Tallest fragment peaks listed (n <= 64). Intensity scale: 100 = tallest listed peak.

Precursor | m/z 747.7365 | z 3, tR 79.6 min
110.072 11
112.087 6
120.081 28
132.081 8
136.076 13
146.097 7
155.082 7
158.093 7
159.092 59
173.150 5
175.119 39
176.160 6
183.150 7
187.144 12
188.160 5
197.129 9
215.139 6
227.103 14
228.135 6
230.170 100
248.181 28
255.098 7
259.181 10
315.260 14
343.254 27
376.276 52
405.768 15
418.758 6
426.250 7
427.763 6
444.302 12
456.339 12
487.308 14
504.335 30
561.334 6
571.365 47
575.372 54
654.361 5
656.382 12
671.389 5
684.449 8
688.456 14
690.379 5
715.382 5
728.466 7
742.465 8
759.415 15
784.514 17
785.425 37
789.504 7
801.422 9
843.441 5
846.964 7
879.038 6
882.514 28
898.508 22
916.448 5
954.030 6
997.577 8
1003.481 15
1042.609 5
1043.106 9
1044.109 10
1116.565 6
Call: (tmt)-LTPDELVQLSDANEVAAAR [0.99]
Modifications: a TMT 6/10/11-plex tag on the N-terminus; Molecular formula: C93[13C]4H162N25[15N]O34; Precursor error: +1.1 ppm; Matched intensity: 32%; Bond coverage: 11 of 18; Residues the ladder does not order: P3-D4, A12-A18
Peaks accounted for:
mz,ion
112.087,immonium R-NH3
158.093,y1-NH3
175.119,y1
230.170,cleaved tag
315.260,a1
343.254,b1
444.302,b2
656.382,b4
785.425,b5
801.422,y8
898.508,b6
916.448,y9
997.577,b7
1003.481,y10
1116.565,y11

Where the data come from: This sample is of Synechococcus elongatus PCC 7942 = FACHB-805 origin. Conditions of this sample: strain: PCC 7942. Proteins were digested with trypsin. Note that the instrument was Q Exactive HF.